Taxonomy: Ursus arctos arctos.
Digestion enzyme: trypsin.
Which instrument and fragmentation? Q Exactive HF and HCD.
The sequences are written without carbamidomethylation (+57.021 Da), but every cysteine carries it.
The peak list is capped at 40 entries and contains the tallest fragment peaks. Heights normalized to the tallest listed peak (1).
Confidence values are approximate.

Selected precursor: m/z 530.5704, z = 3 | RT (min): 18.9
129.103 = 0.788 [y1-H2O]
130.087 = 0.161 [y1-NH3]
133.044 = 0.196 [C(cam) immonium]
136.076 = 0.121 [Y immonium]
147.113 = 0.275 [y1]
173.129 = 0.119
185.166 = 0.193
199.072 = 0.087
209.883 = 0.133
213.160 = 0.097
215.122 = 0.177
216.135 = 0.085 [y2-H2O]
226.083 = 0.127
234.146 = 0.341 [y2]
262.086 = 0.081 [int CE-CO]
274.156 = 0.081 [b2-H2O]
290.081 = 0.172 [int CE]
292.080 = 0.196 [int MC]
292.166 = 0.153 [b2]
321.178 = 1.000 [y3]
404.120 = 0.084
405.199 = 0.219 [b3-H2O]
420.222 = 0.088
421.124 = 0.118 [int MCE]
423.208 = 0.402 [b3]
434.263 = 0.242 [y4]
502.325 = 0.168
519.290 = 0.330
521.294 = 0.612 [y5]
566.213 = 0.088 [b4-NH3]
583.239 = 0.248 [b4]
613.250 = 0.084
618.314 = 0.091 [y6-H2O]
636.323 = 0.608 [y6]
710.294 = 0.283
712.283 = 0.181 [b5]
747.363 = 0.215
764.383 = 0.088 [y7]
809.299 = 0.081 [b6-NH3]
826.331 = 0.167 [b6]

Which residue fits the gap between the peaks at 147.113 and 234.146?
Delta = 87.033; match: serine (S) (residue mass 87.032).

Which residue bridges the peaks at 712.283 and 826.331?
The residue mass of asparagine (N) is 114.043, which matches the gap of 114.048.

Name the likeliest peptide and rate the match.
KYMCENQDSISSK
Certainty: secure, 99%
Close rivals: none found

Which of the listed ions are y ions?
y1, y2, y3, y4, y5, y6 and y7.

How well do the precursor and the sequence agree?
m/z calculated: 530.5693. Resulting error: +2.0 ppm.

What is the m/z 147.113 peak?
The signal at m/z 147.113 corresponds to y1, namely the last residue (K), charge 1+.

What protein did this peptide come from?
Albumin (ALB, A0A452QRW5, Ursus americanus), residues 283 to 295 (not unique: other genes encoding it, 1).